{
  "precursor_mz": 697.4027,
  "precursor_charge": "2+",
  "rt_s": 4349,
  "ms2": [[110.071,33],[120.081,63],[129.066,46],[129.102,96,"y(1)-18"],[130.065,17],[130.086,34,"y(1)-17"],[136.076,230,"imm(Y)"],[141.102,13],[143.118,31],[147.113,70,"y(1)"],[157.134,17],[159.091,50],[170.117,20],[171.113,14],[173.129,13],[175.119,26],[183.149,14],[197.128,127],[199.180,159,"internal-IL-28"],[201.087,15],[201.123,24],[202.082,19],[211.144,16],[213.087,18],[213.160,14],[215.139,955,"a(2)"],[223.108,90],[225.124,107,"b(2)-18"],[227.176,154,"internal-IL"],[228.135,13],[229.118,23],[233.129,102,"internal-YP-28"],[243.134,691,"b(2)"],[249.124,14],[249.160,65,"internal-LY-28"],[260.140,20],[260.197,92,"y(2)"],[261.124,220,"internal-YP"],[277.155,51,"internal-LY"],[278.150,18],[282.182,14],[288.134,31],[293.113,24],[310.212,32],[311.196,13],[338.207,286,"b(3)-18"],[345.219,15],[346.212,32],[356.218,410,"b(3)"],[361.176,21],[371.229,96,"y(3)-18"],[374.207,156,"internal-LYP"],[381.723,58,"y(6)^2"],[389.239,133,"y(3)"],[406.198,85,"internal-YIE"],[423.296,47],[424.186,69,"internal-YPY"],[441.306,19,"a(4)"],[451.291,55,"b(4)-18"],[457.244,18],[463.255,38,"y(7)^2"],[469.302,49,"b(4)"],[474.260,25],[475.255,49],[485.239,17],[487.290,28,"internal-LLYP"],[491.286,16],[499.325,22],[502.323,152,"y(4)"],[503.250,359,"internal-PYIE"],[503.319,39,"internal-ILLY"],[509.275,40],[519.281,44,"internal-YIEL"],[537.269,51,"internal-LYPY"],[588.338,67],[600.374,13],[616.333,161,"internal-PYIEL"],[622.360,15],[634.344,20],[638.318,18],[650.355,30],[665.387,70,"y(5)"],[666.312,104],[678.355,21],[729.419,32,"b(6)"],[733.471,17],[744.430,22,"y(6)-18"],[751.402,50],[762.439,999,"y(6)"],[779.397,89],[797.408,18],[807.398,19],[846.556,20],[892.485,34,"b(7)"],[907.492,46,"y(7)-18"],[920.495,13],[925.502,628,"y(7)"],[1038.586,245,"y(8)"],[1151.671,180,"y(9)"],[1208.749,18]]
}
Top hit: EILLYPYIELK
Conf.: secure, 99%
Could also be: -
Modified residues: none | Calculated monoisotopic mass: 1392.7905 Da | Error: +0.3 ppm | Share of listed intensity explained: 82% | Cleavages seen: 9 of 10 | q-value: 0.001 | Stretches of unproven order: E1-I2

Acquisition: Cleavage enzyme: trypsin. Spectra from Orbitrap Exploris 480, fragmentation method HCD.